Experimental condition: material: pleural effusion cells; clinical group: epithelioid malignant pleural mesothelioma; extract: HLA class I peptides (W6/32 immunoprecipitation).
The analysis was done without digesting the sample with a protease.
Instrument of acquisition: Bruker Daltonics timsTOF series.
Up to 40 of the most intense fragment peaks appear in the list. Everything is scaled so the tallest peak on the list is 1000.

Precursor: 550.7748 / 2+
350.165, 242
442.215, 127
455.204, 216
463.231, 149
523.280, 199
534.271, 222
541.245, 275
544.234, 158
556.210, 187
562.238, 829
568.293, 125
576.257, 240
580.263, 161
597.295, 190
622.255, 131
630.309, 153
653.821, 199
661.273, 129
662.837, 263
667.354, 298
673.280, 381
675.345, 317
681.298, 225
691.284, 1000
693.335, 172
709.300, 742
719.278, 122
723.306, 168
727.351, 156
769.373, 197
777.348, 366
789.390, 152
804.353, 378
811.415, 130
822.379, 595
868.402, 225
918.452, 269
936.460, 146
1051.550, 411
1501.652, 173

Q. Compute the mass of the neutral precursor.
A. It comes to 1099.535 Da, via (m/z − 1.00728) × 2.

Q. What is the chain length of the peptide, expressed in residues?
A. The peptide has 9 residues.

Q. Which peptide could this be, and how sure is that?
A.
- SYVETELIF | 0.99

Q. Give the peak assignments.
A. 350.165 -> b3 | 562.238 -> b5-H2O | 580.263 -> b5 | 691.284 -> b6-H2O | 709.300 -> b6 | 804.353 -> b7-H2O | 822.379 -> b7

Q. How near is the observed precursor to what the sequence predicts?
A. Theoretical m/z 550.7791; mass error -7.9 ppm.

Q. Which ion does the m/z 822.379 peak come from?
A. m/z 822.379 = b7; the first 7 residues (SYVETEL), charge 1+.